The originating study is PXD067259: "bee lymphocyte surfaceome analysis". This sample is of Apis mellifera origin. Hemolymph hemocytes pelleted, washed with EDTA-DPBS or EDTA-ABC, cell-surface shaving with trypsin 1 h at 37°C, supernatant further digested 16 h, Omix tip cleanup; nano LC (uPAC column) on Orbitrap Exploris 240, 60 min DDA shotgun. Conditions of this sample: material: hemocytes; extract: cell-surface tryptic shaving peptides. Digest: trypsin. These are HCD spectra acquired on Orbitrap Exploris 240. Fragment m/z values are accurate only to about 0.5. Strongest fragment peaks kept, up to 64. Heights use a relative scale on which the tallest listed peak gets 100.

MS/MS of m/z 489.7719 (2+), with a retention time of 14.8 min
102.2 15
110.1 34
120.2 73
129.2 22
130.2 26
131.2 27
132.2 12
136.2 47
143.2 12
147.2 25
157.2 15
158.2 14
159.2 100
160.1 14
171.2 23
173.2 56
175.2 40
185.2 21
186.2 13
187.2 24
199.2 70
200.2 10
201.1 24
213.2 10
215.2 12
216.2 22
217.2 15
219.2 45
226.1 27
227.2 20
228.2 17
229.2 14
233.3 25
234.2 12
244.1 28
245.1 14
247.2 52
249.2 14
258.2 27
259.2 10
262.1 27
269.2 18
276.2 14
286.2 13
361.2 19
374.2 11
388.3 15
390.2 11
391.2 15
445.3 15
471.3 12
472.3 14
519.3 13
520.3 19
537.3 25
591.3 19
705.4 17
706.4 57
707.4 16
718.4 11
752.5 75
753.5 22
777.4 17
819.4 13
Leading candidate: LLSQFQSR - almost certain
Mods: none; Error: -0.2 ppm; Share of listed intensity explained: 26%; Bonds covered: 5 of 7; Measured neutral mass: 977.529 Da; Order not shown by the fragments: S3-Q4
Ions assigned: immonium F = 120.2 | y1-H2O = 157.2 | y1 = 175.2 | a2 = 199.2 | y2-H2O = 244.1 | y2 = 262.1 | y4²⁺ = 269.2 | a3 = 286.2 | y3 = 390.2 | y4 = 537.3 | y6 = 752.5 | y6 isotope = 753.5